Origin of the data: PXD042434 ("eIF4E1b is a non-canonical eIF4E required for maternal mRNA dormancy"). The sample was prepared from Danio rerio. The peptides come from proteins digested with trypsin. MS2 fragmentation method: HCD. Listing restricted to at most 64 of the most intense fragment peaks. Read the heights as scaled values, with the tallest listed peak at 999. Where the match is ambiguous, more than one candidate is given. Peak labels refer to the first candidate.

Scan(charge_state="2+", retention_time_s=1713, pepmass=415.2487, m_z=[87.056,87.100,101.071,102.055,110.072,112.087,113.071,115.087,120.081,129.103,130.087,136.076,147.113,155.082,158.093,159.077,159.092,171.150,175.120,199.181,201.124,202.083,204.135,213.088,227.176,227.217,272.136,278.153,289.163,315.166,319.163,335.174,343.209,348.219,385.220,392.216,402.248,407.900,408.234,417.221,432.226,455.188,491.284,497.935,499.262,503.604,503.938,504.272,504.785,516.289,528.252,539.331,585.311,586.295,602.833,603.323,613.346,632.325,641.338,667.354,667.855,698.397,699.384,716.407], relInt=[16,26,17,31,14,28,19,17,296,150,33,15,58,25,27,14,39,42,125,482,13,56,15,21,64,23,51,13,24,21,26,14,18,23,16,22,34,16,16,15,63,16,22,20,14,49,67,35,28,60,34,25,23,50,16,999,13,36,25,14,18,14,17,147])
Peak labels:
87.056  imm. N
112.087  imm. R-NH3
158.093  y1-NH3+
175.120  y1+
199.181  a2+
201.124  internal IS
202.083  internal SN
227.176  b2+
272.136  y2-NH3+
289.163  y2+
315.166  internal ISN
385.220  y3-NH3+
402.248  y3+
499.262  y4-NH3+
516.289  y4+
585.311  y5-H2O+
586.295  y5-NH3+
603.323  y5+
698.397  y6-H2O+
699.384  y6-NH3+
716.407  y6+
Rank 1: LISNINR (confidence 0.99)
Molecular formula: C35H64N12O11; Precursor error: +1.3 ppm; Share of listed intensity explained: 60%; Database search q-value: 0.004; Protein match: Piwi-like protein 1 (piwil1, Q8UVX0); Residues: 421-427; Organism: Danio rerio; Measured neutral mass: 828.483 Da; Order not shown by the fragments: none